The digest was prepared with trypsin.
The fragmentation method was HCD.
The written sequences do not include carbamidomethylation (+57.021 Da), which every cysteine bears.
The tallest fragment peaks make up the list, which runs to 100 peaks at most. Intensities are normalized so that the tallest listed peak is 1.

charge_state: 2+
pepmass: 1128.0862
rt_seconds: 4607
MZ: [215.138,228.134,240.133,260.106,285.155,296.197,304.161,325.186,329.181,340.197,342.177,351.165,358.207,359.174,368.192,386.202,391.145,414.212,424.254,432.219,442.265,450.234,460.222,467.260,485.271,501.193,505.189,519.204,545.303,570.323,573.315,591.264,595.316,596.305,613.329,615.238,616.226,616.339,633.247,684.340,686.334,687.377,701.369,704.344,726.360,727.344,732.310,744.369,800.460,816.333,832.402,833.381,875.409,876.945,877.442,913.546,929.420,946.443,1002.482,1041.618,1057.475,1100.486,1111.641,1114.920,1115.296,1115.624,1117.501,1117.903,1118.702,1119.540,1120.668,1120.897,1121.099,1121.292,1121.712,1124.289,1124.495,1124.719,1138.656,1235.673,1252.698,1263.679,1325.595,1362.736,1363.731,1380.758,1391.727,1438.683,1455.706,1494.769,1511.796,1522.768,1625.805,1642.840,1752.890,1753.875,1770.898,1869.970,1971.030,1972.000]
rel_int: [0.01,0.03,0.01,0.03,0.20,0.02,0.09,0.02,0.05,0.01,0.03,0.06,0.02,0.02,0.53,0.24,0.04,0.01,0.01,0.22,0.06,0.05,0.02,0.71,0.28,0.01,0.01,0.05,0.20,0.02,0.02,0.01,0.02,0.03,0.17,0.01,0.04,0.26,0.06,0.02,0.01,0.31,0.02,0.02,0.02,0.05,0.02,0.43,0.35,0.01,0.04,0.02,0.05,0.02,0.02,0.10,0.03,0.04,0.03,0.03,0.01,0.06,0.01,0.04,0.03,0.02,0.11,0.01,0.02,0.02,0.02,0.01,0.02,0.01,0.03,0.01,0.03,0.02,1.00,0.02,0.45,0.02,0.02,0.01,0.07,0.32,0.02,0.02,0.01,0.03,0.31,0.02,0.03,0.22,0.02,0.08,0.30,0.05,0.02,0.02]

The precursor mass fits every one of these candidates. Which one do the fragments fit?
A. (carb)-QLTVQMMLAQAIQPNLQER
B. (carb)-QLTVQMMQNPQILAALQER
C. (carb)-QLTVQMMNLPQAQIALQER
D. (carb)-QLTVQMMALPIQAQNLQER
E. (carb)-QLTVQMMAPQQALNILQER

(carb)-QLTVQMMQNPQILAALQER, listed as B.

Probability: 0.99
Annotation:
304.161  y2
432.219  y3
545.303  y4
616.339  y5
687.377  y6
800.460  y7
913.546  y8
1138.656  y10
1252.698  y11
1380.758  y12
1511.796  y13
1642.840  y14
1770.898  y15
1869.970  y16
285.155  b2
386.202  b3
485.271  b4
613.329  b5
744.369  b6
875.409  b7
1117.501  b9
1455.706  b12
414.212  y3-H2O
1235.673  y11-NH3
1362.736  y12-H2O
1363.731  y12-NH3
1494.769  y13-NH3
1625.805  y14-NH3
1752.890  y15-H2O
1753.875  y15-NH3
876.945  y15-H2O++
877.442  y15-NH3++
368.192  b3-H2O
467.260  b4-H2O
595.316  b5-H2O
596.305  b5-NH3
726.360  b6-H2O
727.344  b6-NH3
1100.486  b9-NH3
1325.595  b11-NH3
1438.683  b12-NH3
358.207  a3
215.138  int LT
228.134  int VQ
260.106  int QM
329.181  int TVQ
359.174  int VQM
391.145  int QMM
442.265  int LTVQ
460.222  int TVQM
505.189  int MMQN
519.204  int QMMQ